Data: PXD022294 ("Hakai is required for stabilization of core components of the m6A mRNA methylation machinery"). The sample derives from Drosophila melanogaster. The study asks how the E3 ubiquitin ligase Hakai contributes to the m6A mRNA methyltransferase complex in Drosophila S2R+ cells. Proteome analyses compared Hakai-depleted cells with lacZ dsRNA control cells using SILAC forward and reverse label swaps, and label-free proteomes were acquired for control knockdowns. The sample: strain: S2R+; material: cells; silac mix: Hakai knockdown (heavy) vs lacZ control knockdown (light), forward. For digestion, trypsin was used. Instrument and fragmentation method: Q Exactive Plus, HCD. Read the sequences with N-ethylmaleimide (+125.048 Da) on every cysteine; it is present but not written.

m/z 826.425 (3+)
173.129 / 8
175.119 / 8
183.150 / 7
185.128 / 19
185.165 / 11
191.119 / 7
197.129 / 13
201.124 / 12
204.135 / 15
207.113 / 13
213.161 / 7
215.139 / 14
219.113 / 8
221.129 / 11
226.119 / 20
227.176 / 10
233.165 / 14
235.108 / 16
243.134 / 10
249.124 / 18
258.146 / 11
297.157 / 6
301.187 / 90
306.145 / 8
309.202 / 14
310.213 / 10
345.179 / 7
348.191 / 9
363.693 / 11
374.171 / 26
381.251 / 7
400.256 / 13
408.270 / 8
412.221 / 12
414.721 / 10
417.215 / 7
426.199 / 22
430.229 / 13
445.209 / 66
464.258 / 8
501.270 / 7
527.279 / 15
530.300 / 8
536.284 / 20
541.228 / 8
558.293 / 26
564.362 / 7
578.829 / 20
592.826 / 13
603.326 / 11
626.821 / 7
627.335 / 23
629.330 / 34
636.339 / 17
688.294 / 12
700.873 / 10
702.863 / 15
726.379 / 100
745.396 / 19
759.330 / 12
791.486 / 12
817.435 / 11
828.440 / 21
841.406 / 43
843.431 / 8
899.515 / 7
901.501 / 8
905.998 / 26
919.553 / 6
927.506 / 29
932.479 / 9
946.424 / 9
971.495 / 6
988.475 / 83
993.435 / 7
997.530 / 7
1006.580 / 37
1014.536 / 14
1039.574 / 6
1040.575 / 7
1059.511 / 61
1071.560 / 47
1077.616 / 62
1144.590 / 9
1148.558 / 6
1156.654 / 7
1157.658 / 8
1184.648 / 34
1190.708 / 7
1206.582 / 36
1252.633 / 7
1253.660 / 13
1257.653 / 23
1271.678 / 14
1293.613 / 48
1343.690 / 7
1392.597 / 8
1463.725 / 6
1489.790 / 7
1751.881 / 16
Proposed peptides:
- LEGRFPQVSGISFAFDPQAEPGK (99%)
Formula: C113H169N29O34 | Calculated mass: 2476.2387 Da | Cleavages seen: 17 of 22 | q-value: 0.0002 | From protein: Uncharacterized protein, isoform C (Dmel\CG11883, A8DY95) | Observed mass: 2476.253 Da
Fragment annotation:
IS-CO internal 173.129
FA-CO internal 191.119
IS internal 201.124
y2 204.135
SF-CO internal 207.113
a2 215.139
FA internal 219.113
PQ internal 226.119
SF internal 235.108
b2 243.134
SGI internal 258.146
PQA internal 297.157
y3 301.187
SFA internal 306.145
SGIS internal 345.179
ISF internal 348.191
y7++ 363.693
y4-H2O 412.221
b7++ 414.721
PQAE internal 426.199
y4 430.229
b8++ 464.258
y5 501.270
b10-H2O++ 527.279
b10++ 536.284
b11++ 592.826
b5 603.326
b12-H2O++ 627.335
y6 629.330
b12++ 636.339
b13-H2O++ 700.873
y7 726.379
b14++ 745.396
b7 828.440
y8 841.406
a8 899.515
b8 927.506
y9 988.475
b9 1014.536
y10 1059.511
b10 1071.560
a11 1156.654
a11 13C 1157.658
b11 1184.648
y11 1206.582
b12-H2O 1253.660
b12 1271.678
y12 1293.613
y14 1463.725
b14 1489.790
b16 1751.881